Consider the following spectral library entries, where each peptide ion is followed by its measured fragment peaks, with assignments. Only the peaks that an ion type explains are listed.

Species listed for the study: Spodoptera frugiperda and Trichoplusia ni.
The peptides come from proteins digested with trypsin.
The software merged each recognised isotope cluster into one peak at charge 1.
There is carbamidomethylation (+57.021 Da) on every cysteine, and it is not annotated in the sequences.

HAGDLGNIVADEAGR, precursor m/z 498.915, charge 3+
143.12 / 2 = int(LG-28);
171.11 / 2 = int(LG);
172.07 / 2 = int(GN);
175.12 / 4 = y1;
187.07 / 1 = int(AD);
209.10 / 5 = b2;
232.14 / 2 = y2;
245.08 / 1 = int(DE);
276.13 / 3 = b6^2+;
286.15 / 3 = y3-17;
303.18 / 8 = y3;
316.11 / 3 = int(ADE);
381.15 / 9 = b4;
389.69 / 3 = b8^2+;
414.21 / 1 = y4-18;
432.22 / 23 = y4;
466.24 / 1 = a5;
494.24 / 15 = b5;
533.25 / 3 = b6-18;
547.25 / 25 = y5;
551.26 / 18 = b6;
618.28 / 100 = y6;
637.31 / 5 = a7;
647.29 / 3 = b7-18;
648.28 / 5 = b7-17;
665.30 / 96 = b7;
699.35 / 1 = y7-18;
717.35 / 58 = y7;
750.39 / 10 = a8;
761.36 / 5 = b8-17;
778.39 / 40 = b8;
830.44 / 5 = y8
Certainty: high, 99%

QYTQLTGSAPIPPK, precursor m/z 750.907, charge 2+
129.10 / 2 = y1-18;
130.09 / 2 = y1-17;
212.10 / 2 = int(TQ-18);
230.11 / 9 = int(TQ);
244.17 / 19 = y2;
264.13 / 17 = a2;
292.13 / 9 = b2;
341.22 / 100 = y3;
375.17 / 7 = b3-18;
376.15 / 3 = b3-17;
393.18 / 9 = b3;
503.23 / 3 = b4-18;
551.35 / 7 = y5;
622.39 / 2 = y6;
766.45 / 10 = y8;
867.49 / 31 = y9;
932.45 / 7 = b9-18;
980.58 / 15 = y10;
1108.63 / 3 = y11;
1142.58 / 11 = b11-18;
1209.68 / 19 = y12
Certainty: high, 99%

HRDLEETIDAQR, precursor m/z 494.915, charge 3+
175.12 / 32 = y1;
374.21 / 34 = y3;
390.69 / 31 = b6^2+;
432.20 / 11 = b7-18^2+;
441.21 / 14 = b7^2+;
489.24 / 100 = y4;
522.28 / 10 = b4;
602.32 / 25 = y5;
651.32 / 47 = b5;
703.37 / 9 = y6;
780.37 / 12 = b6;
863.40 / 26 = b7-18
Certainty: high, 99%